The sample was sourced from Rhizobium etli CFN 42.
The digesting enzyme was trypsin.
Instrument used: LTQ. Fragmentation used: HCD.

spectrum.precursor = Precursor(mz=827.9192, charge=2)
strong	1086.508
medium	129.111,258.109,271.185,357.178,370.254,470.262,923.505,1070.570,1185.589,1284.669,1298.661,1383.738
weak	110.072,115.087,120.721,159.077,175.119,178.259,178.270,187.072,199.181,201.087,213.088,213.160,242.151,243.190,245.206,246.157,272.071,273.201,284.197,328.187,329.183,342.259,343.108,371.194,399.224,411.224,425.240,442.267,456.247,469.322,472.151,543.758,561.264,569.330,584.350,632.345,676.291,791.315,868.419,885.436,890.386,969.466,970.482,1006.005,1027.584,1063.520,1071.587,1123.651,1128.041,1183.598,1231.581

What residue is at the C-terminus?
Arginine, written R.

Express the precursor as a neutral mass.
The m/z less the proton mass (1.00728), all multiplied by 2, is 1653.824 Da.

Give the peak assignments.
{"y1": 175.119, "y2": 246.157, "y5": 561.264, "y6": 676.291, "y7": 791.315, "y8": 890.386, "y10": 1086.508, "y10 2+": 543.758, "y12": 1298.661, "b2": 187.072, "b3": 258.109, "b4": 357.178, "b5": 470.262, "b6": 569.330, "a2": 159.077, "a4": 329.183, "a5": 442.267, "EA internal": 201.087, "VL internal": 213.160, "AAV internal": 242.151, "AVL internal": 284.197, "PVVD internal": 411.224}

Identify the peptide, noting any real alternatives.
DAAVLVPVVDDGEEAR (confident, 99%)

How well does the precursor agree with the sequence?
Since the calculated m/z is 827.9178, the error works out to +1.7 ppm.

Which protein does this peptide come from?
Probable NTP pyrophosphohydrolase protein, MutT/nudix family (RHE_CH03050, Q2K5R9), residues 56 to 71.